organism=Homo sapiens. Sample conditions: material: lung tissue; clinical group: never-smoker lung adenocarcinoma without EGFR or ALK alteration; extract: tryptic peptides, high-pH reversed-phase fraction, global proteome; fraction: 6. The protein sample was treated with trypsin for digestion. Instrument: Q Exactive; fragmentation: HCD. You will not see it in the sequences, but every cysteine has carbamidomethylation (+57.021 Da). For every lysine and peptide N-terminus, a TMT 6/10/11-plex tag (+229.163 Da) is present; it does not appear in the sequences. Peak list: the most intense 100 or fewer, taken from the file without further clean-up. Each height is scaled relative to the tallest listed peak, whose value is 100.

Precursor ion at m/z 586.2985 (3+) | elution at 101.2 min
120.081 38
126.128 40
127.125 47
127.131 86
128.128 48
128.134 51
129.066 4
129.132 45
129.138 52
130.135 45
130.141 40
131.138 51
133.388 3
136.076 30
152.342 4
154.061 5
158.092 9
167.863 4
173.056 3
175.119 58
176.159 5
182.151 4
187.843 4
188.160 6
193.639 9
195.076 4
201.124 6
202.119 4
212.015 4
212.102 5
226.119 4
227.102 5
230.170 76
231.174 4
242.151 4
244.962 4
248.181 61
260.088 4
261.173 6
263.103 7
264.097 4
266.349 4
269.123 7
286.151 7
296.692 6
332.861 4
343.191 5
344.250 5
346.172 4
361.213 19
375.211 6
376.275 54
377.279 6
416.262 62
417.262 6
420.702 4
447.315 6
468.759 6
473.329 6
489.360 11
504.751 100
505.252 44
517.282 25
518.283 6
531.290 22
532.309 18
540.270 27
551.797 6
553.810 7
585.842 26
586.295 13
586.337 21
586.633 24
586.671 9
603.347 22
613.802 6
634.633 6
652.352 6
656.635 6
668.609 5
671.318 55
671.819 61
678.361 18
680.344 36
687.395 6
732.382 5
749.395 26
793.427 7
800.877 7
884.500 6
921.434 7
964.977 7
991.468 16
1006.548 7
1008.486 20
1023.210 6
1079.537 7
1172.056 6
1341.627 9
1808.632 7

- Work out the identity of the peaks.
  y1 +R = 175.119; y3 +IQ = 416.262; y4 +D = 531.290; y5 +F = 678.361; y6 +A = 749.395; y8 +GD = 921.434; b1^2+ +R = 193.639; b4^2+ +YAE = 375.211; b7 +SGD = 1008.486; b7^2+ = 504.751; b8 +A = 1079.537; b8^2+ = 540.270; b9^2+ +F = 613.802; b10 +D = 1341.627; b10^2+ = 671.318; y1-NH3 = 158.092; y2-NH3 = 286.151; b2-NH3 = 532.309; b3-NH3 = 603.347; b4-NH3 = 732.382; b7-NH3 = 991.468; parent^3+ = 586.295; internal GD = 173.056; internal IQ = 242.151; internal SGD = 260.088; internal FD = 263.103; immonium F = 120.081; immonium Y = 136.076; whole tag = 230.170; reporter = 126.128; reporter = 127.125; reporter = 127.131; reporter = 128.128; reporter = 128.134; reporter = 129.132; reporter = 129.138; reporter = 130.135; reporter = 130.141; reporter = 131.138; whole tag isotope = 231.174; y3 isotope = 417.262; b7^2+ isotope = 505.252; parent^3+ isotope = 586.633; b10^2+ isotope = 671.819

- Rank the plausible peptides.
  {"RYAESGDAFDIQR": 0.99}

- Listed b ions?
  b1, b4, b7, b8, b9 and b10.

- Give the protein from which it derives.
  Thromboxane-A synthase (TBXAS1, P24557), residues 168 to 180.

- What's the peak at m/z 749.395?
  The ion y6 gives the peak at m/z 749.395; it corresponds to the last 6 residues (AFDIQR), charge 1+.

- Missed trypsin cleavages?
  Total missed: 1 (after R1).